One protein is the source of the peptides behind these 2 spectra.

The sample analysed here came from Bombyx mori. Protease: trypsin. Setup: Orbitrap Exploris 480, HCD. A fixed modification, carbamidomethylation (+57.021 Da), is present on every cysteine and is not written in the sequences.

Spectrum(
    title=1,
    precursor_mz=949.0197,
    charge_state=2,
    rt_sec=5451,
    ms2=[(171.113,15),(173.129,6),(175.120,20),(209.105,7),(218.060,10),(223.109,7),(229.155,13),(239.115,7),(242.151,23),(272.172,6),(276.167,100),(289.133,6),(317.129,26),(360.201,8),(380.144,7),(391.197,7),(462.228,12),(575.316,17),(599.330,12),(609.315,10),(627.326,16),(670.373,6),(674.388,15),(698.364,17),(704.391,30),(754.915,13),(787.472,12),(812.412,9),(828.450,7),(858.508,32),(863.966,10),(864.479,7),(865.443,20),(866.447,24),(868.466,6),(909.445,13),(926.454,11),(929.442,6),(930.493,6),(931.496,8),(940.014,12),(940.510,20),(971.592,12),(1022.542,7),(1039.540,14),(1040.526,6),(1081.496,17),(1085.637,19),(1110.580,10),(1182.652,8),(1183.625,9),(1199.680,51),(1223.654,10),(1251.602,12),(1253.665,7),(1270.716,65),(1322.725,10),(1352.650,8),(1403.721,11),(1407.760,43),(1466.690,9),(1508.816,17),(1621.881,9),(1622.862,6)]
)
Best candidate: VAAFTHANNIALVIADTR
Chance of being right: 0.99
Next best: none
Peaks accounted for:
- 175.12: y1
- 276.17: y2
- 391.20: y3
- 462.23: y4
- 575.32: y5
- 674.39: y6
- 787.47: y7
- 858.51: y8
- 971.59: y9
- 1085.64: y10
- 1199.68: y11
- 1270.72: y12
- 704.39: y13++
- 1508.82: y14
- 754.92: y14++
- 828.45: y15++
- 863.97: y16++
- 171.11: b2
- 242.15: b3
- 627.33: b6
- 698.36: b7
- 812.41: b8
- 926.45: b9
- 1039.54: b10
- 1110.58: b11
- 1223.65: b12
- 1322.73: b13
- 1621.88: b16
- 1182.65: y11-NH3
- 609.32: b6-H2O
- 599.33: a6
- 670.37: a7
- 940.01: prec-H2O++
- 940.51: prec-NH3++
- 209.11: internal HA
- 239.12: internal TH

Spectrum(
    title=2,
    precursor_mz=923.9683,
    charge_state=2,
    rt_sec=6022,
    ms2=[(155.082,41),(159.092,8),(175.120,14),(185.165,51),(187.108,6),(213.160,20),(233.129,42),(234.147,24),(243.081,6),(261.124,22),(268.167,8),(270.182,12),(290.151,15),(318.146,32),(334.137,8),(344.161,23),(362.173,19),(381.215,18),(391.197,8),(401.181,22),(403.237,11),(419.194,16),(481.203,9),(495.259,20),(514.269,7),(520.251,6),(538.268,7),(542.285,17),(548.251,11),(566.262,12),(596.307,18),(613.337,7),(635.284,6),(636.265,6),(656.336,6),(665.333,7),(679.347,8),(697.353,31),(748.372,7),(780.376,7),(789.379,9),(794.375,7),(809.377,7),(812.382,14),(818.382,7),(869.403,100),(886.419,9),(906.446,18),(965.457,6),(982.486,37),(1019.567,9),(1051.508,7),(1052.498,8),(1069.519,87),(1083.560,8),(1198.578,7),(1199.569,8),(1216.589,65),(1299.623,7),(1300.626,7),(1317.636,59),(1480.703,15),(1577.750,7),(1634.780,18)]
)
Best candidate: VLGPYTFSIGDTTNFSK
Chance of being right: 0.99
Next best: none
Peaks accounted for:
- 234.15: y2
- 381.22: y3
- 495.26: y4
- 596.31: y5
- 697.35: y6
- 812.38: y7
- 869.40: y8
- 982.49: y9
- 1069.52: y10
- 1216.59: y11
- 1317.64: y12
- 1480.70: y13
- 1577.75: y14
- 789.38: y14++
- 1634.78: y15
- 213.16: b2
- 270.18: b3
- 679.35: y6-H2O
- 794.38: y7-H2O
- 965.46: y9-NH3
- 1051.51: y10-H2O
- 1052.50: y10-NH3
- 1198.58: y11-H2O
- 1199.57: y11-NH3
- 1299.62: y12-H2O
- 780.38: y14-H2O++
- 809.38: y15-NH3++
- 613.34: b6-H2O
- 185.17: a2
- 155.08: internal GP
- 233.13: internal PY-CO
- 261.12: internal PY
- 268.17: internal LGP
- 318.15: internal GPY
- 344.16: internal PYT-H2O
- 362.17: internal PYT
- 419.19: internal GPYT
- 1300.63: y12-H2O isotope

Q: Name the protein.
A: E1 ubiquitin-activating enzyme (A0A8R2AJ07).

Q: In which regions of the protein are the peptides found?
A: VAAFTHANNIALVIADTR (168-185), VLGPYTFSIGDTTNFSK (262-278).

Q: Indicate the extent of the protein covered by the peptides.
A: Coverage: 35 of 1043 residues, 3%.